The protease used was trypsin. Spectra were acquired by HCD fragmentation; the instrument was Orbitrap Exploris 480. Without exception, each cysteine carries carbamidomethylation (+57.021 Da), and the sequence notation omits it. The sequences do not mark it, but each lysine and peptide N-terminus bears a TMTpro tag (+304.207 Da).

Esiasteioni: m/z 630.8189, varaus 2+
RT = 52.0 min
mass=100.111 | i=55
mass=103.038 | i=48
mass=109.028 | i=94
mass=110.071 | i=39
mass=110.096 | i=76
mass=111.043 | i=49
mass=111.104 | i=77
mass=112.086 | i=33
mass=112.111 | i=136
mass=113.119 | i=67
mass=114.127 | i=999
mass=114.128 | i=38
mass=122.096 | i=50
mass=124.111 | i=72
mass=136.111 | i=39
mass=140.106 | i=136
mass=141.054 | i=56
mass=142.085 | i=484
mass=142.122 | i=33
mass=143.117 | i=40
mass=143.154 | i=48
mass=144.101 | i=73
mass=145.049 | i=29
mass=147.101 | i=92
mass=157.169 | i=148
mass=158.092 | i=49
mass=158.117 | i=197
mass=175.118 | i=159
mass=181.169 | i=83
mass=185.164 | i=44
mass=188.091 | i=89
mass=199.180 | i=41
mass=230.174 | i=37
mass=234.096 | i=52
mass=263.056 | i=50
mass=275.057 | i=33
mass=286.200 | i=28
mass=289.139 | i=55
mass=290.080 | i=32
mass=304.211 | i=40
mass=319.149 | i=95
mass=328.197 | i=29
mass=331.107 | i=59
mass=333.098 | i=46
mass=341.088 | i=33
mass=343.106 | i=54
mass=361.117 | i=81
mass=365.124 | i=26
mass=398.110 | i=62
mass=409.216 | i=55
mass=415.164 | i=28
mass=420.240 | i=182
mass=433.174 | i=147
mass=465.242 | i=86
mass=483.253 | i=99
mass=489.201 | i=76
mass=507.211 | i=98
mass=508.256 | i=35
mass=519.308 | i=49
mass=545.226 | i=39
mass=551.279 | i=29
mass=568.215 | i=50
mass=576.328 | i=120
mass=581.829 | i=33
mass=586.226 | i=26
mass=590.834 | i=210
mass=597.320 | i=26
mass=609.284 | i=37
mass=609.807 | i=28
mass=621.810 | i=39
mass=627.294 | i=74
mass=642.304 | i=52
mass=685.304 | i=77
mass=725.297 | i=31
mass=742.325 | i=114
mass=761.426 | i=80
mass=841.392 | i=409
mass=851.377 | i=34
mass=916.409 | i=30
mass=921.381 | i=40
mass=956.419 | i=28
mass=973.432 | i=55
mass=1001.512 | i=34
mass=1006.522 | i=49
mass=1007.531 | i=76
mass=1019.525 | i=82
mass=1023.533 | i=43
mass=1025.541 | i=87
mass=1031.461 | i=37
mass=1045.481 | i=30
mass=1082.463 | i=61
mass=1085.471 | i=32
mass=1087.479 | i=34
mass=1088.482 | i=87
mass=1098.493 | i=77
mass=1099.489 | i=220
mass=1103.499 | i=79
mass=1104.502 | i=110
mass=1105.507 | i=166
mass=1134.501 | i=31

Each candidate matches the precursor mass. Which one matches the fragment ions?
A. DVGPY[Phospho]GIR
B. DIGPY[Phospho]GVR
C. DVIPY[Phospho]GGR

A, that is, DVGPY[Phospho]GIR.

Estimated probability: 99%
Labelled peaks: R-NH3 immonium at 112.086, y1-NH3 at 158.092, y1 at 175.118, y3-NH3 at 328.197, b1 at 420.240, b2 at 519.308, b3 at 576.328, precursor-H3PO4^2 at 581.829, precursor-H2O^2 at 621.810, y5 at 685.304, y6-NH3 at 725.297, y6 at 742.325, y7 at 841.392, b5 at 916.409, b6 at 973.432